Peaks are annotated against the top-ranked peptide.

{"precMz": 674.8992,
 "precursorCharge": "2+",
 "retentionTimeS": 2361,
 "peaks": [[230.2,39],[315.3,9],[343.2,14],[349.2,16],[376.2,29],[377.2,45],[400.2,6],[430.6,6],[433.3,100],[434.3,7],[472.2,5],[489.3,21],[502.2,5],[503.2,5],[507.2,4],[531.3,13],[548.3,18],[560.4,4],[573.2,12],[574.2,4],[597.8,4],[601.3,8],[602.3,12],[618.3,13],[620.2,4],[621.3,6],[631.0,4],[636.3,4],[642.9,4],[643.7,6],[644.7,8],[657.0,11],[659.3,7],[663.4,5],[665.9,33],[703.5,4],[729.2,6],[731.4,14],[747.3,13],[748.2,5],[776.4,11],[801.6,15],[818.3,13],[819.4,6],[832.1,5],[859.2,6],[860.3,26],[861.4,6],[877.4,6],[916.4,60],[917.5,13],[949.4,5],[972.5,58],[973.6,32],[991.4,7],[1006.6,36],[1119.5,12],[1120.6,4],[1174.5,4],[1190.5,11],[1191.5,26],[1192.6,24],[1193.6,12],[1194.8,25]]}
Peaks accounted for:
m/z 1006.6: y7
m/z 665.9: precursor-H2O^2
m/z 376.2: y1
m/z 860.3: b6
m/z 489.3: y2
m/z 343.2: b1
m/z 731.4: b5
m/z 618.3: y3
m/z 531.3: b3
m/z 818.3: y5
m/z 747.3: y4
m/z 602.3: b4
m/z 315.3: a1
m/z 601.3: y3-NH3
m/z 819.4: y5 iso1
m/z 861.4: b6 iso1
m/z 400.2: b2
m/z 503.2: a3
m/z 472.2: y2-NH3
m/z 748.2: y4 iso1
m/z 949.4: y6
Peptide call: (+229.16)-IGMAEEIK(+229.16)
P(correct): 99%
Elemental formula: C54[13C]8H107N11[15N]2O17S
Monoisotopic mass: 1347.7838 Da
Error: +0.1 ppm
Share of listed intensity explained: 30%
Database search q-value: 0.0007
Source protein: Acetyl-CoA carboxylase 2 (ACACB, O00763)
Organism: Homo sapiens
Order not fixed by the main ion series: none

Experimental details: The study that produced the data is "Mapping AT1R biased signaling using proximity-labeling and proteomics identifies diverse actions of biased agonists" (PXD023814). The sample was taken from Homo sapiens. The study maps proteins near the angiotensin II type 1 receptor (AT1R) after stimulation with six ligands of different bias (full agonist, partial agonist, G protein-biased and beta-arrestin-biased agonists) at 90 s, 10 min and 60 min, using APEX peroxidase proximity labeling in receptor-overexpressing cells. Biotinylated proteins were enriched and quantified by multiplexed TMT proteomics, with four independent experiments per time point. Recorded for this sample: material: cells (streptavidin-enriched proximity-labeled proteins); genotype: doxycycline-inducible AT1R-APEX overexpression; extract: biotin-streptavidin enrichment; method: TMT multiplexed labeling, Orbitrap. Digest: trypsin. Fragmentation method: CID. Fragment tolerance: 0.5 m/z.